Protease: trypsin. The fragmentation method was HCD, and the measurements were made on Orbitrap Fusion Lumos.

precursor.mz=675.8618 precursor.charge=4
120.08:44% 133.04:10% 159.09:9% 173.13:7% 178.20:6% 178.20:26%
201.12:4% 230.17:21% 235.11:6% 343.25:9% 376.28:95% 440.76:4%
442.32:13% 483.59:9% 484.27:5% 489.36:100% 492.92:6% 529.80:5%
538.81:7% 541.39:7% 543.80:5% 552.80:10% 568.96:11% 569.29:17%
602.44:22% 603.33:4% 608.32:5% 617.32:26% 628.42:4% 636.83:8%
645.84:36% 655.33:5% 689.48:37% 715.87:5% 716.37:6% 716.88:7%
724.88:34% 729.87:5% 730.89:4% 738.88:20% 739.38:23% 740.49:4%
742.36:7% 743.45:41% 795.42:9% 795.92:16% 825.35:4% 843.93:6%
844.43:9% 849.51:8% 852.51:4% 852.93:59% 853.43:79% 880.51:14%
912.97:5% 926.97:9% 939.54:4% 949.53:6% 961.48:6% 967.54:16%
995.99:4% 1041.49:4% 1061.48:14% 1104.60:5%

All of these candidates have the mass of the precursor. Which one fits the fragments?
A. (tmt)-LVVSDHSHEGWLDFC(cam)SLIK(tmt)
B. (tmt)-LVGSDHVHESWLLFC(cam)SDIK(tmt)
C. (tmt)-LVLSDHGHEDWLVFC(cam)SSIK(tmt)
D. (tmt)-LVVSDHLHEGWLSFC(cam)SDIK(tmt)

(tmt)-LVVSDHSHEGWLDFC(cam)SLIK(tmt), choice A. b and y ions matched in the spectrum: 23 for A, 9 for B, 4 for C and 10 for D.

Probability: 99%
Peak assignments: 376.28 = y1, 489.36 = y2, 602.44 = y3, 689.48 = y4, 849.51 = y5, 343.25 = b1, 442.32 = b2, 541.39 = b3, 628.42 = b4, 743.45 = b5, 880.51 = b6, 440.76 = b6 2+, 967.54 = b7, 484.27 = b7 2+, 1104.60 = b8, 552.80 = b8 2+, 617.32 = b9 2+, 645.84 = b10 2+, 738.88 = b11 2+, 492.92 = b11 3+, 795.42 = b12 2+, 852.93 = b13 2+, 568.96 = b13 3+, 949.53 = b7-H2O, 543.80 = b8-H2O 2+, 608.32 = b9-H2O 2+, 636.83 = b10-H2O 2+, 729.87 = b11-H2O 2+, 843.93 = b13-H2O 2+, 852.51 = a6, 939.54 = a7, 173.13 = int(SL-CO), 201.12 = int(SL), 120.08 = imm. F, 133.04 = imm. C(cam), 159.09 = imm. W, 230.17 = tag ion, 569.29 = b13 3+ isotope, 739.38 = b11 2+ isotope, 795.92 = b12 2+ isotope, 844.43 = b13-H2O 2+ isotope, 853.43 = b13 2+ isotope